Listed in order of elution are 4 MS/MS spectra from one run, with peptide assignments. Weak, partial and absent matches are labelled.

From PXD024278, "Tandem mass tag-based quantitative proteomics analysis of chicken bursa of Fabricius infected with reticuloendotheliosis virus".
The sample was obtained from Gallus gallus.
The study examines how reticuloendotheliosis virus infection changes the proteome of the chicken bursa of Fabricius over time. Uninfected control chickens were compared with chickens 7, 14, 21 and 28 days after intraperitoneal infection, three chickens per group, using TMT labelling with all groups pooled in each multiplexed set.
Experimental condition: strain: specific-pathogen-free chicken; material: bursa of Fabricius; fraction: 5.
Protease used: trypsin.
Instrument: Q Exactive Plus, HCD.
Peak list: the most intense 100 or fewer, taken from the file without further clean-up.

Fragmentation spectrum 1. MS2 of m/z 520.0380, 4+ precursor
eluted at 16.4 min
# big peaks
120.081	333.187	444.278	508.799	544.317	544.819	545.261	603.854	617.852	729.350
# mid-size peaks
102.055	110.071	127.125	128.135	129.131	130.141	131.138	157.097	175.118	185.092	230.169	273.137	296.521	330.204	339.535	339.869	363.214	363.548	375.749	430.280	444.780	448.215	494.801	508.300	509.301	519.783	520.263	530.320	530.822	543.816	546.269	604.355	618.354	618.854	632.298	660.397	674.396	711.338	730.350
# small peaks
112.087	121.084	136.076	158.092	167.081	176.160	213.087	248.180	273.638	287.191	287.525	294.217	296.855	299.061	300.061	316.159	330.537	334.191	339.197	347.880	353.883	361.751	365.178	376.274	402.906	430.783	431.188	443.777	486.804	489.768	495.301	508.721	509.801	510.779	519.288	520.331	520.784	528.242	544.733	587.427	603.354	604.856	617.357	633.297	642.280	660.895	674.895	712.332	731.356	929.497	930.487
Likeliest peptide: [TMT6plex]-K[TMT6plex]YHEAFIPSPDGTR at M+1
Chance of being right: 99%
Formula: C89[13C]8H148N22[15N]2O26
Matched intensity: 78%
From protein: DIS3-like exonuclease 2 (DIS3L2, A0A8V0Z2M1)
Peaks accounted for:
- 102.055: Imm-E
- 110.071: Imm-H
- 112.087: Imm-R-NH3
- 120.081: Imm-F
- 121.084: Imm-F M+1
- 127.125: reporter
- 128.135: reporter
- 129.131: reporter
- 130.141: reporter
- 131.138: reporter
- 136.076: Imm-Y
- 157.097: internal-PS-CO
- 158.092: y(1)-NH3
- 167.081: internal-PS-H2O
- 175.118: y(1)
- 185.092: internal-PS
- 213.087: internal-PD
- 230.169: tag ion
- 273.137: y(5)++
- 273.638: y(5)++ M+1
- 294.217: b(1)++
- 296.521: b(3)+++
- 296.855: b(3)+++ M+1
- 316.159: y(3)-NH3
- 333.187: y(3)
- 334.191: y(3) M+1
- 339.535: b(4)+++
- 339.869: b(4)+++ M+1
- 363.214: b(5)+++
- 363.548: b(5)+++ M+1
- 365.178: y(7)++
- 375.749: b(2)++
- 431.188: y(4)-NH3
- 444.278: b(3)++
- 444.780: b(3)++ M+1
- 448.215: y(4)
- 508.799: b(4)++
- 509.301: b(4)++ M+1
- 509.801: b(4)++ M+2
- 519.783: prec++++
- 528.242: y(5)-NH3
- 544.317: b(5)++
- 544.819: b(5)++ M+1
- 545.261: y(5)
- 546.269: y(5) M+1
- 587.427: b(1)
- 617.852: b(6)++
- 618.354: b(6)++ M+1
- 618.854: b(6)++ M+2
- 632.298: y(6)
- 633.297: y(6) M+1
- 674.396: b(7)++
- 674.895: b(7)++ M+1
- 711.338: y(7)-H2O
- 712.332: y(7)-NH3
- 729.350: y(7)
- 730.350: y(7) M+1
- 731.356: y(7) M+2

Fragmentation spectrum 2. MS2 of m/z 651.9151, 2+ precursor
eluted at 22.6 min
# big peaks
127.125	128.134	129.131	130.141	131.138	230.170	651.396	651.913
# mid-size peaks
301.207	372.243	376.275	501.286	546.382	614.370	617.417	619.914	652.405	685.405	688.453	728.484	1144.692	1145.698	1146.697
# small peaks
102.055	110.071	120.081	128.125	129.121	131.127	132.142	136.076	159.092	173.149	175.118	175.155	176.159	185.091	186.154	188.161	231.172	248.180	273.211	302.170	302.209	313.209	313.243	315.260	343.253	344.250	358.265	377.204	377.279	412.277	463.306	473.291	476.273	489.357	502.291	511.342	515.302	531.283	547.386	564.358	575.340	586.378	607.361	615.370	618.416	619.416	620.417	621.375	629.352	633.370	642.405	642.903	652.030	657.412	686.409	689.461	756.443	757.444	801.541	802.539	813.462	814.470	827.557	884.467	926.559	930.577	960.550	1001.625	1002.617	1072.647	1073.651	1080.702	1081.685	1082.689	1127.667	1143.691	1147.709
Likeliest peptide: [TMT6plex]-AAELAAGLK[TMT6plex] at M+1
Chance of being right: 99%
Formula: C53[13C]8H106N12[15N]2O16
Matched intensity: 57%
From protein: MMS19 nucleotide excision repair protein (MMS19, A0A8V0ZLK5)
Peaks accounted for:
- 102.055: Imm-E
- 127.125: reporter
- 128.125: reporter
- 128.134: reporter
- 129.131: reporter
- 130.141: reporter
- 131.138: reporter
- 132.142: reporter M+1
- 230.170: tag ion
- 231.172: tag ion M+1
- 273.211: a(1)
- 301.207: b(1)
- 302.209: b(1) M+1
- 344.250: a(2)
- 358.265: y(1)-H2O
- 372.243: b(2)
- 376.275: y(1)
- 377.279: y(1) M+1
- 473.291: a(3)
- 489.357: y(2)
- 501.286: b(3)
- 502.291: b(3) M+1
- 546.382: y(3)
- 547.386: y(3) M+1
- 586.378: a(4)
- 614.370: b(4)
- 615.370: b(4) M+1
- 617.417: y(4)
- 618.416: y(4) M+1
- 619.416: y(4) M+2
- 642.405: prec-H2O++
- 642.903: prec-NH3++
- 657.412: a(5)
- 685.405: b(5)
- 686.409: b(5) M+1
- 688.453: y(5)
- 689.461: y(5) M+1
- 756.443: b(6)
- 757.444: b(6) M+1
- 801.541: y(6)
- 802.539: y(6) M+1
- 813.462: b(7)
- 814.470: b(7) M+1
- 930.577: y(7)
- 1001.625: y(8)

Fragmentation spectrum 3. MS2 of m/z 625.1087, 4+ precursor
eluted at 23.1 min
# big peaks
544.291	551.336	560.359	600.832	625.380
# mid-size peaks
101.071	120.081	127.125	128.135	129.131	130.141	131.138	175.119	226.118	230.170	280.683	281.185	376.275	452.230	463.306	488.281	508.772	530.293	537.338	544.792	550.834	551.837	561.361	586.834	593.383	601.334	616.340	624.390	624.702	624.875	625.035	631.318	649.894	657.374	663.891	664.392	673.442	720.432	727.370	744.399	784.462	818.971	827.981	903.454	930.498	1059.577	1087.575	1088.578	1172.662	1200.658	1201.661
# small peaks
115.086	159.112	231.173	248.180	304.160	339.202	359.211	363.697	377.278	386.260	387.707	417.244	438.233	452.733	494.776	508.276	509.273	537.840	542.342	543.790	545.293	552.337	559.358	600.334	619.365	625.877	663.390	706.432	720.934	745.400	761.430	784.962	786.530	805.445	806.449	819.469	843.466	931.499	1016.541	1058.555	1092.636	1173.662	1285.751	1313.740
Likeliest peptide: none found

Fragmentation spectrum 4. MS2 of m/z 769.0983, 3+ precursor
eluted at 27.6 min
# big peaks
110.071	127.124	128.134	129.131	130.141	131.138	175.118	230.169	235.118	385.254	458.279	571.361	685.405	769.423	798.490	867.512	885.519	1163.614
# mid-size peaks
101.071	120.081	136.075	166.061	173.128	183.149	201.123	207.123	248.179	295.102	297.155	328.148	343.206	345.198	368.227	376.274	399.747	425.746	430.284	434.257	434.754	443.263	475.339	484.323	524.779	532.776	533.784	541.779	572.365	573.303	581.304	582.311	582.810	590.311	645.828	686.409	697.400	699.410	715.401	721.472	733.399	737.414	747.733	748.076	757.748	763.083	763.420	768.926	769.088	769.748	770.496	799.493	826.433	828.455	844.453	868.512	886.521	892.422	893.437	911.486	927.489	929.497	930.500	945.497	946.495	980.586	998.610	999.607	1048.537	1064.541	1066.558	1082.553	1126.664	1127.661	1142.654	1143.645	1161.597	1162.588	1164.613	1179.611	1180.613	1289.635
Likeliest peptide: [TMT6plex]-DLLNLSLQPHM[Oxidation]VQSVPLR
Chance of being right: 70%
Peaks accounted for:
- 101.071: Imm-Q
- 110.071: Imm-H
- 127.124: reporter
- 128.134: reporter
- 129.131: reporter
- 130.141: reporter
- 131.138: reporter
- 173.128: internal-LS-CO
- 175.118: y(1)
- 201.123: internal-LS
- 207.123: internal-PH-CO
- 230.169: tag ion
- 235.118: internal-PH
- 345.198: b(1)
- 368.227: y(3)-NH3
- 385.254: y(3)
- 399.747: y(7)++
- 430.284: a(2)
- 458.279: b(2)
- 484.323: y(4)
- 571.361: b(3)
- 572.365: b(3) M+1
- 581.304: y(10)-H2O++
- 590.311: y(10)++
- 645.828: y(11)-NH3++
- 685.405: b(4)
- 686.409: b(4) M+1
- 699.410: y(6)
- 770.496: a(5)
- 798.490: b(5)
- 799.493: b(5) M+1
- 867.512: b(6)-H2O
- 868.512: b(6)-H2O M+1
- 885.519: b(6)
- 886.521: b(6) M+1
- 911.486: b(14)++
- 980.586: b(7)-H2O
- 998.610: b(7)
- 999.607: b(7) M+1
- 1126.664: b(8)
- 1127.661: b(8) M+1
- 1179.611: y(10)
- 1180.613: y(10) M+1